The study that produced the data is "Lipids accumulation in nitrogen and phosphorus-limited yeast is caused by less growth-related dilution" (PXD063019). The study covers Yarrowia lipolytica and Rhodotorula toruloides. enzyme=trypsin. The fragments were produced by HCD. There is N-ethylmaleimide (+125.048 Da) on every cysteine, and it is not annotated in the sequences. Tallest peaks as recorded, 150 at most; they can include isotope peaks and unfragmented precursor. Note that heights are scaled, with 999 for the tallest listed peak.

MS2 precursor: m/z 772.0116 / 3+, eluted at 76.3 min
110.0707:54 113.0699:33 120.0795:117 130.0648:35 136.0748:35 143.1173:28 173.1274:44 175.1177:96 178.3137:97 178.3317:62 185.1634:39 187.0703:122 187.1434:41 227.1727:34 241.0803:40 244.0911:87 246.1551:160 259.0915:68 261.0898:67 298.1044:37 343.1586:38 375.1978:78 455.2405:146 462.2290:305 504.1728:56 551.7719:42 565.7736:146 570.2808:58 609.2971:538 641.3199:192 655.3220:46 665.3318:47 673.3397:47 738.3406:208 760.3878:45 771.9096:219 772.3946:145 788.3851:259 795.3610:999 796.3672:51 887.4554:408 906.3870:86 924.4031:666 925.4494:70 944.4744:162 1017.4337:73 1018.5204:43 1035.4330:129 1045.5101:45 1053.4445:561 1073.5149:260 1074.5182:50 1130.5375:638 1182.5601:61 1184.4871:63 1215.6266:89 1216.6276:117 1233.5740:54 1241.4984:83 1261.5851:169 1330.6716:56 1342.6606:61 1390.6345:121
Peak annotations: imm(H) at 110.0707; imm(F) at 120.0795; y1 at 175.1177; internal GE at 187.0703; internal EE-H2O at 241.0803; internal GEG at 244.0911; y2 at 246.1551; internal EE at 259.0915; internal ME at 261.0898; internal VGEG at 343.1586; y3 at 375.1978; b4 at 455.2405; y4 at 462.2290; b10 2+ at 565.7736; internal FVHW at 570.2808; y5 at 609.2971; b5 at 641.3199; y6 at 738.3406; a6 at 760.3878; b6 at 788.3851; y7 at 795.3610; y7 iso1 at 796.3672; b7 at 887.4554; y8-H2O at 906.3870; y8 at 924.4031; b8 at 944.4744; y9-H2O at 1035.4330; y9 at 1053.4445; b9 at 1073.5149; b9 iso1 at 1074.5182; b10 at 1130.5375; y10 at 1184.4871; y11 at 1241.4984; b11 at 1261.5851
Peptide: AFVHWFVGEGMEEGEFSEAR
Conf.: 99%
PTMs: none | Calculated mass: 2313.0161 Da | Error: -1.3 ppm | Intensity explained: 79% | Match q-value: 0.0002 | Measured neutral mass: 2313.013 Da